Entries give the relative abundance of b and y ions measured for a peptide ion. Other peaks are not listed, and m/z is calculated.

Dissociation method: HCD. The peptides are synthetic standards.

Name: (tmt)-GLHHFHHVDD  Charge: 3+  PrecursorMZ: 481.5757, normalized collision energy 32
134.04	14 = y1
249.07	25 = y2
337.70	39 = b4 2+
400.28	43 = b2
411.23	22 = b5 2+
453.70	14 = y7 2+
479.76	100 = b6 2+
485.20	24 = y4
537.33	79 = b3
548.29	68 = b7 2+
597.83	12 = b8 2+
622.26	11 = y5
674.39	13 = b4
821.46	28 = b5

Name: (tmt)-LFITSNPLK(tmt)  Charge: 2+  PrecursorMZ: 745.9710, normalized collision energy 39
343.25	94 = b1
376.28	72 = y1
489.36	6 = y2
490.32	90 = b2
586.41	100 = y3
603.41	41 = b3
700.46	18 = y4
704.45	23 = b4
787.49	22 = y5
791.49	16 = b5
888.54	35 = y6
905.53	30 = b6
1001.62	14 = y7
1115.67	5 = b8
1148.69	18 = y8

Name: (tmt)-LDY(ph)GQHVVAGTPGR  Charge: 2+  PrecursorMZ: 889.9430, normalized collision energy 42
175.12	54 = y1
232.14	6 = y2
329.19	75 = y3
343.25	36 = b1
430.24	11 = y4
458.28	100 = b2
487.26	28 = y5
558.30	43 = y6
561.76	16 = b7 2+
611.30	5 = b8 2+
646.82	3 = b9 2+
657.37	35 = y7
701.31	17 = b3
756.44	23 = y8
758.33	15 = b4
886.39	52 = b5
893.50	20 = y9
1021.55	3 = y10
1023.45	25 = b6
1078.58	13 = y11
1122.52	10 = b7
1221.59	5 = b8
1321.60	11 = y12
1604.77	3 = b13

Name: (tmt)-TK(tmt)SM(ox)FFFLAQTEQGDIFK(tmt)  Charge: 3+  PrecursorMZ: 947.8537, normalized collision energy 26
376.28	51 = y1
468.77	9 = y6 2+
523.34	77 = y2
535.31	9 = b5 2+
608.84	35 = b6 2+
636.43	37 = y3
647.85	14 = y9 2+
682.38	72 = b7 2+
738.92	95 = b8 2+
751.46	26 = y4
774.44	100 = b9 2+
808.48	91 = y5
838.47	81 = b10 2+
888.99	47 = b11 2+
936.54	58 = y6
953.51	51 = b12 2+
1017.54	35 = b13 2+
1046.05	14 = b14 2+
1065.58	47 = y7
1103.57	26 = b15 2+
1160.11	16 = b16 2+
1166.63	44 = y8
1233.64	12 = b17 2+
1294.68	19 = y9
1365.72	16 = y10

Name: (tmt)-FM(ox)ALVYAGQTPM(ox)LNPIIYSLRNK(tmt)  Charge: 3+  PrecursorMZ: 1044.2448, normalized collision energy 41
376.28	42 = y1
377.24	32 = b1
490.32	21 = y2
524.27	15 = b2
595.31	37 = b3
618.39	7 = y8 2+
646.42	8 = y3
666.91	24 = y9 2+
708.40	59 = b4
723.94	7 = y10 2+
759.50	6 = y4
780.48	7 = y11 2+
807.46	77 = b5
846.54	16 = y5
970.53	31 = b6
1009.60	38 = y6
1041.56	19 = b7
1098.59	13 = b8
1122.68	33 = y7
1162.64	16 = y18 2+
1226.64	10 = b9
1327.69	12 = b10
1332.82	100 = y9
1446.86	25 = y10
1559.95	15 = y11